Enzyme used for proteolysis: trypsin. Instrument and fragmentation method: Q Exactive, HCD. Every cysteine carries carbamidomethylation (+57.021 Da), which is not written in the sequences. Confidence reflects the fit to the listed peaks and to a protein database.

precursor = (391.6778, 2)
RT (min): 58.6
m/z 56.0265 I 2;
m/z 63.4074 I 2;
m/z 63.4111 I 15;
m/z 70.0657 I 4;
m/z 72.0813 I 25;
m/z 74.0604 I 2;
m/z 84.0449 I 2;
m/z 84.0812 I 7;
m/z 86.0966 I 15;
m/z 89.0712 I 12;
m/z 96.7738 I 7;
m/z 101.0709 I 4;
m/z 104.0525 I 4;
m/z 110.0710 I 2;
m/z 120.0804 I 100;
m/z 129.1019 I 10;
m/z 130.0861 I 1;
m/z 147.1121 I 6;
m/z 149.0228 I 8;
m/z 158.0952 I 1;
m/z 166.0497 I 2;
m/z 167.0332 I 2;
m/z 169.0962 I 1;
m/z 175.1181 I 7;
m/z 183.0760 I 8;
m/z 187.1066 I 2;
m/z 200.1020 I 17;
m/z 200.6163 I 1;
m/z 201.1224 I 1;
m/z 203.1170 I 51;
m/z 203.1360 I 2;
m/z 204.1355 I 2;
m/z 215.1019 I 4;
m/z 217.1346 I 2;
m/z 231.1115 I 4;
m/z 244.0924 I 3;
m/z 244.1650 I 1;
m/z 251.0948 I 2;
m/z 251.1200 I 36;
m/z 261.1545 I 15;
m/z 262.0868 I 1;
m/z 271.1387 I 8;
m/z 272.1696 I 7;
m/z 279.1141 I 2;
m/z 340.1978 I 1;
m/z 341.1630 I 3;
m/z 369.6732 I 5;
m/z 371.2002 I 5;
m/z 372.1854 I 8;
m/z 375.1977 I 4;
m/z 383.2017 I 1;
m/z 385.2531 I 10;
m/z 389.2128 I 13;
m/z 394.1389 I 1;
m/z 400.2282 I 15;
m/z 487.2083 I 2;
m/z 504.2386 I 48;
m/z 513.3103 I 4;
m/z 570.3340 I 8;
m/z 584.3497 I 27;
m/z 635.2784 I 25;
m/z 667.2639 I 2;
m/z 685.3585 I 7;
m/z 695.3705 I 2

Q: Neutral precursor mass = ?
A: By the relation M = (m/z − 1.00728) × 2, M is 781.341 Da.

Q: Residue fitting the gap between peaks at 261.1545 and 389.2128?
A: The gap amounts to 128.0583; the matching residue is glutamine (Q) at residue mass 128.0586.

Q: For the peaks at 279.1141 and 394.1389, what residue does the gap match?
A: Delta = 115.0248; match: aspartate (D) (residue mass 115.0269).

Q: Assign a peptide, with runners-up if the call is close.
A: FMDQGGK (very high, 99%)

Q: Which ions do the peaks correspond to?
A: y1 +K 147.11 | y2 +G 204.14 | y3 +G 261.15 | y4 +Q 389.21 | y5 +D 504.24 | y6 +M 635.28 | b2 +FM 279.11 | b3 +D 394.14 | y1-H2O 129.10 | y1-NH3 130.09 | y2-NH3 187.11 | y4-H2O 371.20 | y4-NH3 372.19 | y5-NH3 487.21 | a2 251.12 | DQ internal 244.09 | immonium Q-NH3 84.04 | immonium K-NH3 84.08 | immonium Q 101.07 | immonium M 104.05 | immonium F 120.08